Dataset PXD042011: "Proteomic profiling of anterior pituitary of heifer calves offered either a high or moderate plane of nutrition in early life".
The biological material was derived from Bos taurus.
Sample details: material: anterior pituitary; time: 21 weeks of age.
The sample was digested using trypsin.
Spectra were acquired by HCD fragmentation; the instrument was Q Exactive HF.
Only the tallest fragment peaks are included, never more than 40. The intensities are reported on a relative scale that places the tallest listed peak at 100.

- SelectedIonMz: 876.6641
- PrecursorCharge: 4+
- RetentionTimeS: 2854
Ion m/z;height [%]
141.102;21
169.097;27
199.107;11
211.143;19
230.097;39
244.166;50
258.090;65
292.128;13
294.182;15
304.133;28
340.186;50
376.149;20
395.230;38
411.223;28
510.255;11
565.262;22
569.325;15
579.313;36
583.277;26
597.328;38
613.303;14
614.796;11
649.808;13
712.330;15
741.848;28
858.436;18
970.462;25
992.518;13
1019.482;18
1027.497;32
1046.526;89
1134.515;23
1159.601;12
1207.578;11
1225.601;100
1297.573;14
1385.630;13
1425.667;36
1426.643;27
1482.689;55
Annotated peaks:
mz,ion
244.166,y2 +PK
970.462,y8
1027.497,y9 +G
1225.601,y11 +PT
613.303,y11++
1385.630,y12 +C[+57.0215]
1482.689,y13 +P
741.848,y13++
169.097,b2 +AP
411.223,b4 +LE
597.328,b6 +SV
1207.578,y11-H2O
579.313,b6-H2O
141.102,a2
199.107,int PT
211.143,int PL
230.097,int PC[+57.0215]-CO
258.090,int PC[+57.0215]
292.128,int YQ
340.186,int PLE
376.149,int PYD
Putative peptide: APLESVPTGRPYSPYDYQPC[+57.0215]PTGPNQSYHPK
Est. probability: 0.90
Molecular formula: C157H227N41O49S
Monoisotopic mass: 3502.6252 Da
Bonds covered: 9 of 30
Protein: Tensin-1 (TNS1, Q9GLM4)
Position in protein: 910-940
Protein's organism: Bos taurus
Order not shown by the fragments: A1-P2, L3-E4, S5-V6, P7-Q18, P21-T22, P24-H29, P30-K31